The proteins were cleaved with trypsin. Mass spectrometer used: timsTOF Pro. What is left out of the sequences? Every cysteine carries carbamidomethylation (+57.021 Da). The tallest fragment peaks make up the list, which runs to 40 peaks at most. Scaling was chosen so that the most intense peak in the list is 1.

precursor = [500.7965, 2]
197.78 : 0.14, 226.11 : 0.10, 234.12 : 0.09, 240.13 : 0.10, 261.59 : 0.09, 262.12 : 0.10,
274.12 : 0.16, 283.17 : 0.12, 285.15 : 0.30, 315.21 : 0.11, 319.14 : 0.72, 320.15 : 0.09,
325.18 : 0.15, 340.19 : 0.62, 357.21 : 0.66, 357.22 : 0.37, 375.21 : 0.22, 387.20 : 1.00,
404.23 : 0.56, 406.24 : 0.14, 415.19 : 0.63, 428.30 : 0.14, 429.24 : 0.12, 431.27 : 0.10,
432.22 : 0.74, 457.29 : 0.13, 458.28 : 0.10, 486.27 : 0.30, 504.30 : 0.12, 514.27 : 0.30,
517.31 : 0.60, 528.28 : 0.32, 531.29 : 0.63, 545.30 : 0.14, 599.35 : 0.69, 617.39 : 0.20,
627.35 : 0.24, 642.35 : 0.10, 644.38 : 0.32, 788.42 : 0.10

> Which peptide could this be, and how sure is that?
LGNFLVPQL - 99%

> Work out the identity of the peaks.
285.15 -> b3 | 319.14 -> internal GNF | 340.19 -> y3-NH3 | 357.21 -> y3 | 415.19 -> b4-NH3 | 432.22 -> b4 | 517.31 -> a5 | 528.28 -> b5-NH3 | 545.30 -> b5 | 627.35 -> b6-NH3 | 644.38 -> b6

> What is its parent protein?
Uncharacterized protein SPAC823.17 (SPAC823.17, P0CU22), residues 40 to 48.